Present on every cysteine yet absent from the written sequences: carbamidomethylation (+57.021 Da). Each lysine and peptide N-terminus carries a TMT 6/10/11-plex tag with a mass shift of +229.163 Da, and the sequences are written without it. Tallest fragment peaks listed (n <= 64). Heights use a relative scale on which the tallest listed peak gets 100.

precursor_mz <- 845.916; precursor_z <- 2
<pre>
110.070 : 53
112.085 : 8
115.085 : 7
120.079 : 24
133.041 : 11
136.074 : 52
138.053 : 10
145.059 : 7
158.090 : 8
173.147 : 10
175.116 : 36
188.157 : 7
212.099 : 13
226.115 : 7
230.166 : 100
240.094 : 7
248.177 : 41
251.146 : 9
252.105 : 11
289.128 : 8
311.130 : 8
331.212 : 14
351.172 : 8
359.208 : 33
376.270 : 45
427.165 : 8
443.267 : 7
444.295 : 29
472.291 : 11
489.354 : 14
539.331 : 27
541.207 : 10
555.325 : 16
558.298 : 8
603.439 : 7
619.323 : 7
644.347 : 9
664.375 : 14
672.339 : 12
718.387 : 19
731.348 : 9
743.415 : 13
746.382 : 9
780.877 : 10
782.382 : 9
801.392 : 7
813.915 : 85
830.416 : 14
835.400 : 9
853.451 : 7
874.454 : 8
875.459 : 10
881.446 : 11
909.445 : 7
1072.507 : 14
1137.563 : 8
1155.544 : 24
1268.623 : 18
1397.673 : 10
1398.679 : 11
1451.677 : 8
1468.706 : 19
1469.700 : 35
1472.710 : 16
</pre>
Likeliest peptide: EIM[Oxidation]YYQQALMR
ID confidence: 0.99
Competing matches: none
Modifications: oxidation on M3
Formula: C72[13C]4H120N17[15N]O21S2
Calculated monoisotopic mass: 1689.8421 Da
Matched intensity: 48%
Cleavages seen: 6 of 10
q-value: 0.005
Protein: Regulator of G-protein signaling 9 (Rgs9, O54828)
Residues: 225-235
Organism: Mus musculus
Order taken from the database: Q6-M10
Explained peaks:
<pre>
110.070 : 53 ?
112.085 : 8 imm R-NH3
115.085 : 7 ?
120.079 : 24 ?
133.041 : 11 ?
136.074 : 52 imm Y
138.053 : 10 ?
145.059 : 7 ?
158.090 : 8 y1-NH3
173.147 : 10 ?
175.116 : 36 y1
188.157 : 7 ?
212.099 : 13 ?
226.115 : 7 ?
230.166 : 100 intact tag
240.094 : 7 ?
248.177 : 41 ?
251.146 : 9 ?
252.105 : 11 ?
289.128 : 8 y2-NH3
311.130 : 8 ?
331.212 : 14 a1
351.172 : 8 ?
359.208 : 33 b1
376.270 : 45 ?
427.165 : 8 ?
443.267 : 7 ?
444.295 : 29 a2
472.291 : 11 b2
489.354 : 14 ?
539.331 : 27 ?
541.207 : 10 ?
555.325 : 16 b3-CH4SO
558.298 : 8 ?
603.439 : 7 ?
619.323 : 7 b3
644.347 : 9 ?
664.375 : 14 ?
672.339 : 12 ?
718.387 : 19 b4-CH4SO
731.348 : 9 ?
743.415 : 13 ?
746.382 : 9 y6
780.877 : 10 ?
782.382 : 9 b4
801.392 : 7 ?
813.915 : 85 parent-CH4SO(2+)
830.416 : 14 ?
835.400 : 9 ?
853.451 : 7 ?
874.454 : 8 ?
875.459 : 10 ?
881.446 : 11 b5-CH4SO
909.445 : 7 y7
1072.507 : 14 y8
1137.563 : 8 b7-CH4SO
1155.544 : 24 y9-CH4SO
1268.623 : 18 y10-CH4SO
1397.673 : 10 ?
1398.679 : 11 ?
1451.677 : 8 ?
1468.706 : 19 ?
1469.700 : 35 ?
1472.710 : 16 ?
</pre>

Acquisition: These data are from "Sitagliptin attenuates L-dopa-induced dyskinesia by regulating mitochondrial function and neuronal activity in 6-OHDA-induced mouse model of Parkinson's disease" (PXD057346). The sample derives from Mus musculus. Sample details: run type: fraction series; material: striatum; mixed conditions: vehicle + L-dopa and sitagliptin + L-dopa; fraction: fraction 01. Proteolytic enzyme: trypsin. Fragmentation: HCD; instrument: Orbitrap Exploris 240.